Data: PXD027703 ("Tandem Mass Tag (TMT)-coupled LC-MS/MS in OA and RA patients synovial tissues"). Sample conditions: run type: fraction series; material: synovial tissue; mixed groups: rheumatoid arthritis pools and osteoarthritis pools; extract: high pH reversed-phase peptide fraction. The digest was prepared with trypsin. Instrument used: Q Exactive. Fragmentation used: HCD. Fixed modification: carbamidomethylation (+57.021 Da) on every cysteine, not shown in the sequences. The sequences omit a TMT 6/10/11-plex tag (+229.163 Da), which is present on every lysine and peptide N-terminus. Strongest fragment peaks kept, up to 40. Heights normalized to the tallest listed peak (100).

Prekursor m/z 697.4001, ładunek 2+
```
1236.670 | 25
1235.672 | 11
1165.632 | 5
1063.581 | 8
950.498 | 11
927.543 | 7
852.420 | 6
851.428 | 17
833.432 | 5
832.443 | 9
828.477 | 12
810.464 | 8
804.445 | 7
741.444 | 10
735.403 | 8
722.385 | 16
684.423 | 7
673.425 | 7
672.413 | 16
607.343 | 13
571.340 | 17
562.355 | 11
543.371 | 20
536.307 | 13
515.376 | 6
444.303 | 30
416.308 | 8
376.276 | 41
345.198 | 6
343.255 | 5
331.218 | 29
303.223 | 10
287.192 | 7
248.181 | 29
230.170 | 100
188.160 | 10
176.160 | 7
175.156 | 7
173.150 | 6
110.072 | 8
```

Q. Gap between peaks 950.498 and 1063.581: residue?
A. The difference is 113.083, which corresponds to leucine or isoleucine (L/I), residue mass 113.084.

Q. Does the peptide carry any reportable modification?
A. None.

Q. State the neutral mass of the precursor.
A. Taking the proton mass 1.00728 off the m/z and then multiplying by 2 gives 1392.786 Da.

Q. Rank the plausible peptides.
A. TLVECWK (99%)

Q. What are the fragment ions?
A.
mz,ion
230.170,intact tag
303.223,a1
331.218,b1
376.276,y1
416.308,a2
444.303,b2
515.376,a3
543.371,b3
562.355,y2
672.413,b4
722.385,y3
804.445,a5
832.443,b5
851.428,y4
950.498,y5
1063.581,y6
Probable second peptide in the scan: VNQIGSVTESIQACK (3+, m/z 698.05): y2 536.307, b3 571.340, y3 607.343, b4 684.423, y4 735.403, b5 741.444, b6 828.477, b7 927.543